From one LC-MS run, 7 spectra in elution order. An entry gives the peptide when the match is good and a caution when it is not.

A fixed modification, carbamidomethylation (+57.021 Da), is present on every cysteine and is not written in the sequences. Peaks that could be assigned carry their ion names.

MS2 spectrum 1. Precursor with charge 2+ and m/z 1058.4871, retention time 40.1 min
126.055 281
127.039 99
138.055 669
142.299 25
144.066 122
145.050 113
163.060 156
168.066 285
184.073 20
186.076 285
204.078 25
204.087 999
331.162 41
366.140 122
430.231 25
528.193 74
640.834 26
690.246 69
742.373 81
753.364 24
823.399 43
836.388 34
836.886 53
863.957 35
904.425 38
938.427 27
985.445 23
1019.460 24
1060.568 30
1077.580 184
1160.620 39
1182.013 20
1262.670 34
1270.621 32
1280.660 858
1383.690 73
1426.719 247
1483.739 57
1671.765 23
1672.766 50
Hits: unassigned

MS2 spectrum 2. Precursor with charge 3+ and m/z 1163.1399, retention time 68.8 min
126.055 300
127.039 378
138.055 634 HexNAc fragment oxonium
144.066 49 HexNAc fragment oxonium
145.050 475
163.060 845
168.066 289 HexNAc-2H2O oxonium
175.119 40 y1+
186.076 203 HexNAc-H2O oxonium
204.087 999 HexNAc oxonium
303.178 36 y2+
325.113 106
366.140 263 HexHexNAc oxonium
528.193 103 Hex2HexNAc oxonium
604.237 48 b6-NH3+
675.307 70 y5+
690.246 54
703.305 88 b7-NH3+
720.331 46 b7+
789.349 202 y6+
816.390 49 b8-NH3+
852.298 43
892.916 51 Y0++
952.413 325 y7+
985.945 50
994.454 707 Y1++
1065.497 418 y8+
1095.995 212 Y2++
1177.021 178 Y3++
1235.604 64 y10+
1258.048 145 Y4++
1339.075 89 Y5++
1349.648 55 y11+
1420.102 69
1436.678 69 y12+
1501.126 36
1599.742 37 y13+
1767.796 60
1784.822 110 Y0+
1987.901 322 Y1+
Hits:
- AN(HexNAc2Hex8)YSNAVLYNNEEQR (0.90)
Mods: an N-glycan of composition HexNAc2Hex8 on N2 | Precursor mass error: +1.1 ppm | Backbone bonds with an ion: 10 of 14 | Order not shown by the fragments: A1-N2, A6-V7, N11-E13

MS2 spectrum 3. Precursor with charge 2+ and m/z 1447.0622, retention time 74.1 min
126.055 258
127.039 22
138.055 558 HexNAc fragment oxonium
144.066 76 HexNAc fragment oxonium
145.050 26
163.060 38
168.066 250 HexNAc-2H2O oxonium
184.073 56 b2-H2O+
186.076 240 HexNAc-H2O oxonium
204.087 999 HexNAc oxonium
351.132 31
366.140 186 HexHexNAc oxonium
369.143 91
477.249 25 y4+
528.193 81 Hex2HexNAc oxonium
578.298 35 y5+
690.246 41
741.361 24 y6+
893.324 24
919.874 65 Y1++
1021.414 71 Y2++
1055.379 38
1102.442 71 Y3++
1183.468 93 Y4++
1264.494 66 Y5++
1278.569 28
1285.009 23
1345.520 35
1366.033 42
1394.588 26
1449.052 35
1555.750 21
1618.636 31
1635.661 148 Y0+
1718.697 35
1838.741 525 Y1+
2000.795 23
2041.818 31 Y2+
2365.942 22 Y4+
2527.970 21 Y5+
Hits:
- SNEDDYGN(HexNAc3Hex4)YTCGLK (0.90)
Mods: an N-glycan of composition HexNAc3Hex4 on N8 | Precursor mass error: +3.0 ppm | Backbone bonds with an ion: 3 of 13 | Order not shown by the fragments: S1-N8, C11-K14

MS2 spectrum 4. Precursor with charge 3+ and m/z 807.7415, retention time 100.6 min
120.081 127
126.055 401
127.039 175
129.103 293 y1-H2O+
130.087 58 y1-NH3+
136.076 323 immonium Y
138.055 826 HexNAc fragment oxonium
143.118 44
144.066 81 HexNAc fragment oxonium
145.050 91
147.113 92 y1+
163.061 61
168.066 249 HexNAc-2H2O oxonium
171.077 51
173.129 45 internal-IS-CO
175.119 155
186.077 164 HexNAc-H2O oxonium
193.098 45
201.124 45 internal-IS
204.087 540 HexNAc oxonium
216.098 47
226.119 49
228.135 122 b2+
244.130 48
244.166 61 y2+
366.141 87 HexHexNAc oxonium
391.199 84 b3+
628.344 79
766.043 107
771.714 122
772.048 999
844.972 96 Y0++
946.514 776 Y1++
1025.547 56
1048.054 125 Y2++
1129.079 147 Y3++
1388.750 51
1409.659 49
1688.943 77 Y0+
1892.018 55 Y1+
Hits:
- LNYISN(HexNAc2Hex2)QTELLRPK as its M+2 isotope (0.90)
Mods: an N-glycan of composition HexNAc2Hex2 on N6 | Backbone bonds with an ion: 4 of 13 | From protein: Laminin subunit alpha (A0A8R2LYW9) | Order not shown by the fragments: L1-N2, I4-R12

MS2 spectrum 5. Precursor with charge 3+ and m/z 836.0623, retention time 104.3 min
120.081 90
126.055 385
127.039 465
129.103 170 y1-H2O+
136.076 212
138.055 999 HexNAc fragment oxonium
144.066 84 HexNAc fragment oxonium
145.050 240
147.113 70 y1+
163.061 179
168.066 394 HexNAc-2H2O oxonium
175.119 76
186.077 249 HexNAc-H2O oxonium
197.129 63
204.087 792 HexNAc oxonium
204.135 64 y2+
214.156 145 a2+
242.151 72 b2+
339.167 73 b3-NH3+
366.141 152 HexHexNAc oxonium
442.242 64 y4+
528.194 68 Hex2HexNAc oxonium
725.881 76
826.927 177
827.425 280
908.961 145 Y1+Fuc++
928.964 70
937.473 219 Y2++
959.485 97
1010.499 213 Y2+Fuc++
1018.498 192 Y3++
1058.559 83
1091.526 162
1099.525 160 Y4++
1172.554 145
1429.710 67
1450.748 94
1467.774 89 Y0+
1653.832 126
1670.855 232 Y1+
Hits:
- QINAWVSNITHGK, glycosylated (about 1038 Da of glycan, composition uncertain) (0.90)

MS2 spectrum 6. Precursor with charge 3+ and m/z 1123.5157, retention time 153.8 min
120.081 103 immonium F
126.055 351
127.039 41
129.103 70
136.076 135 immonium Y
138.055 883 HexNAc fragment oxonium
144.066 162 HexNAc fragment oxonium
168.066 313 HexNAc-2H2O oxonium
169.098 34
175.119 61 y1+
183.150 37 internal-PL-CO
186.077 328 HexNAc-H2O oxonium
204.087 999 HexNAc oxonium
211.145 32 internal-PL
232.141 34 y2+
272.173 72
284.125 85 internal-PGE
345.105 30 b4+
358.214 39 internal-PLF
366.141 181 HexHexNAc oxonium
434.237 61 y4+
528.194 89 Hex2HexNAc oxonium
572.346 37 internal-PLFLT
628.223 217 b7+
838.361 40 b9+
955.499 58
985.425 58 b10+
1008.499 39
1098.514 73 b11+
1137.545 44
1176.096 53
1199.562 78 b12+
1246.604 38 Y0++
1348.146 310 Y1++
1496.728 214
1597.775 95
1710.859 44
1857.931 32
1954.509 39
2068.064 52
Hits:
- DGGDPGEPLFLTPYVESGN(HexNAc2Hex2Fuc1)ITTGR (0.90)
Mods: an N-glycan of composition HexNAc2Hex2Fuc1 on N19 | Precursor mass error: +4.8 ppm | Backbone bonds with an ion: 9 of 23 | From protein: Carboxypeptidase (101740973, A0A8R1WLE0) | Order not shown by the fragments: D1-D4, P5-E7, P8-L9, P13-I20

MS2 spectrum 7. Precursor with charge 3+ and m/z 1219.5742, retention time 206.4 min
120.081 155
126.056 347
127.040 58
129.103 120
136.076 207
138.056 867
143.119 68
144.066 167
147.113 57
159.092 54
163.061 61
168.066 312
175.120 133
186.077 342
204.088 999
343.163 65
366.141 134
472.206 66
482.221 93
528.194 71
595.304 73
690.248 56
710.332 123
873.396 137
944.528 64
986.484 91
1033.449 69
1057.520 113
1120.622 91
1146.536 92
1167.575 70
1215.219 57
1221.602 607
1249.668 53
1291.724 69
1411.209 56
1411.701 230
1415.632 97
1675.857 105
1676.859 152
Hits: not identified

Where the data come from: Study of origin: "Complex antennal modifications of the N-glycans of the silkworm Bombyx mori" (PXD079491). This one is from Bombyx mori. The study characterises the N-glycome and N-glycoproteome of the silkworm Bombyx mori larvae and pupae, including virus-susceptible and virus-resistant strains, and finds glucuronylated and phosphorylcholine-modified glycans. The deposited run is a HILIC-enriched tryptic glycopeptide sample used to identify which proteins carry these glycans. Sample details: extract: HILIC glycopeptide enrichment, trypsin in-solution digest. Peptides were produced with trypsin as the protease. Instrument used: Q Exactive HF. Fragmentation used: HCD.